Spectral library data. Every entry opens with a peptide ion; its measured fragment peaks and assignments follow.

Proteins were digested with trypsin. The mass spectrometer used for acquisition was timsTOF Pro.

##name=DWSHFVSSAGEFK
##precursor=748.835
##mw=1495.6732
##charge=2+
> 283.134 30
> 294.178 50 "y2"
> 358.021 36
> 385.206 35
> 389.142 30 "b3"
> 394.149 47
> 396.213 46
> 409.225 29
> 418.147 49
> 419.162 30
> 429.192 44
> 432.228 34
> 437.254 40
> 459.187 56
> 476.214 39
> 480.264 39
> 484.264 47
> 498.204 32 "a4"
> 499.209 35
> 499.765 99
> 521.227 52
> 526.204 68 "b4"
> 553.336 43
> 554.770 38 "y10++"
> 561.244 23
> 564.817 32
> 576.282 25
> 586.242 33
> 590.781 59
> 592.834 30
> 598.280 38 "y11++"
> 598.694 42
> 598.784 52 "y11++ isotope"
> 610.307 38
> 611.214 25
> 614.289 42
> 634.277 34
> 638.321 39 "y6"
> 640.333 19
> 648.867 43
> 652.305 43
> 655.258 27 "b5-H2O"
> 656.173 21
> 669.900 44
> 673.240 34
> 673.264 33 "b5"
> 675.315 25
> 675.775 47
> 688.825 35
> 691.826 37
> 696.272 32
> 696.819 42
> 717.349 59
> 720.197 22
> 724.433 36
> 725.346 100 "y7"
> 727.342 34
> 732.898 28
> 739.833 44 "parent-H2O++"
> 739.867 60
> 740.332 57 "parent-NH3++"
> 742.469 53
> 756.193 35
> 772.341 49 "b6"
> 774.386 32
> 780.302 31
> 803.328 28
> 817.405 29
> 824.400 97 "y8"
> 824.452 46
> 827.368 21
> 827.423 37
> 832.377 36
> 859.363 27
> 859.377 20 "b7"
> 894.411 19
> 903.407 39
> 923.443 26
> 925.528 32
> 929.400 19
> 952.402 21
> 954.475 25 "y9-NH3"
> 969.531 39
> 972.478 27
> 982.498 28
> 985.425 21
> 1000.421 71
> 1025.044 28
> 1048.495 27
> 1108.539 38 "y10"
> 1111.538 22
> 1159.488 38
> 1175.499 55
> 1187.493 34
> 1195.570 34 "y11"
> 1197.551 26
> 1205.497 24
> 1286.718 37
> 1301.656 19
> 1351.556 29
//
ID confidence: 0.99